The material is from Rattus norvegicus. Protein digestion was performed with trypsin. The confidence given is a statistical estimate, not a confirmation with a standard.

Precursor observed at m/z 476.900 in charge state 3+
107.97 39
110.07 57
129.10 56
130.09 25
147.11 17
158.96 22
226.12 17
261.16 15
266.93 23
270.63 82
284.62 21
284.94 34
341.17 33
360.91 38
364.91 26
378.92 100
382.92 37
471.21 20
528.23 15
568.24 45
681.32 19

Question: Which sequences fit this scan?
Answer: RNC[Carbamidomethyl]HLMENINK
Assignment confidence: confident

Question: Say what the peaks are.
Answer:
  147.11 y1
  261.16 y2
  568.24 b4
  284.62 b4^2
  681.32 b5
  341.17 b5^2
  471.21 b7^2
  528.23 b8^2
  129.10 y1-H2O
  130.09 y1-NH3
  110.07 imm(H)

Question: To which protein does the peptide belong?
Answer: isopentenyl-diphosphate Delta-isomerase (LOC134484812, A0ABK0LDG6), residues 37 to 47 (other genes whose proteins hold it: 4).